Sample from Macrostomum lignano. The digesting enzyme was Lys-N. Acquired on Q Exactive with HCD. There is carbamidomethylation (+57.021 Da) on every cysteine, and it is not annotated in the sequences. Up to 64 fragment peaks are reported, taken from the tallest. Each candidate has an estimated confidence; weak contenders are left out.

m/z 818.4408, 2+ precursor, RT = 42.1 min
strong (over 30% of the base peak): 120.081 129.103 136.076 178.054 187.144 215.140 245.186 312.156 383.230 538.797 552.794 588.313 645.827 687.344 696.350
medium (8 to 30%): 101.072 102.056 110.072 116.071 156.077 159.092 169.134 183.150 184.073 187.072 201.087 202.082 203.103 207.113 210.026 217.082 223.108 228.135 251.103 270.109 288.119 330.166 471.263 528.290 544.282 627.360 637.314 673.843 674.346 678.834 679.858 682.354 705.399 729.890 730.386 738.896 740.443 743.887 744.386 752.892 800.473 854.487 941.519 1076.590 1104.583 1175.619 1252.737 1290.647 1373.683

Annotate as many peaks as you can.
mz,ion
101.072,Q immonium
136.076,Y immonium
184.073,int NS-H2O
187.072,int AD
187.144,int TL-CO
202.082,int NS
215.140,int TL
217.082,int DT
223.108,int SY-CO
228.135,int LN
245.186,y2
251.103,int SY
270.109,int ADT-H2O
288.119,int ADT
312.156,int DTL-H2O
330.166,int DTL
471.263,b8++
528.290,b4
544.282,b9-NH3++
552.794,b9++
588.313,b10++
627.360,b5
637.314,b11-NH3++
645.827,b11++
687.344,b12-H2O++
696.350,b12++
740.443,b6
743.887,b13-H2O++
744.386,b13-NH3++
752.892,b13++
854.487,b7
941.519,b8
1076.590,a9
1104.583,b9
1175.619,b10
1290.647,b11
1373.683,b12-H2O

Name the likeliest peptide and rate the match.
1. KQRDVLNSYADTLI, probability 99%

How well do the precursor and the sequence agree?
That is an error of +2.6 ppm, since the calculated m/z is 818.4387.

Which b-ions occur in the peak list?
b4, b5, b6, b7, b8, b9, b10, b11, b12 and b13.

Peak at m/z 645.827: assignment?
mz=645.827; ion=b11++; description=the first 11 residues (KQRDVLNSYAD), charge 2+

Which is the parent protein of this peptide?
DUF4139 domain-containing protein (BOX15_Mlig000294g3, A0A267EXD7), residues 131 to 144 (other genes whose proteins hold it: 4).